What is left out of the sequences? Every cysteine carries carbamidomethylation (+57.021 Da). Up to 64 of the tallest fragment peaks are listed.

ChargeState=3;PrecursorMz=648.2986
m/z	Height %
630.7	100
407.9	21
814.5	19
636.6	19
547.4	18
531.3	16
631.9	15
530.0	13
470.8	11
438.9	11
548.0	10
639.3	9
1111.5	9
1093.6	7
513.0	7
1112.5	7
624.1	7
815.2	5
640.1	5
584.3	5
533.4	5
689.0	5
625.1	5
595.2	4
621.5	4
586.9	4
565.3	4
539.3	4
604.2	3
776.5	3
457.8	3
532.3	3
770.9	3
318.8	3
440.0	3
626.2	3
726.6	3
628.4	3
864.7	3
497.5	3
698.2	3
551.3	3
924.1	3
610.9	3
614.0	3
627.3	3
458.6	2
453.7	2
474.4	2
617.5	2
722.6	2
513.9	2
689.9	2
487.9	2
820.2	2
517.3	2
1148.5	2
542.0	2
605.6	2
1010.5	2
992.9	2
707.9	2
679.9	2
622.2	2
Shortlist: {"ESGEGEHSQSTPSVGGELR": "99%"}
Monoisotopic mass: 1941.8664 Da; Mass error: +3.9 ppm; Matched intensity: 41%; Source protein: Uncharacterized protein (Tb11.02.1320, Q386D1); Organism: Trypanosoma brucei; Neutral mass: 1941.874 Da
Annotated peaks:
474.4	y4
531.3	y5
532.3	y5 isotope
565.3	b11++
614.0	b12++
630.7	y6
631.9	y6 isotope
770.9	y15++
814.5	y8
1111.5	b11-H2O
1112.5	b11-H2O isotope

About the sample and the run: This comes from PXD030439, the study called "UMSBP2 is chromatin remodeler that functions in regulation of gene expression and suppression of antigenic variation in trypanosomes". In terms of species, the sample is from Trypanosoma brucei. The sample: material: cell lysate; treatment: affinity pull-down with TbUMSBP2 bait; extract: high-salt eluate, SDS-PAGE gel band, tryptic digest. The protease used was trypsin. Fragmentation was carried out by CID, with LTQ Orbitrap as the instrument. Fragment m/z values are accurate only to about 0.5.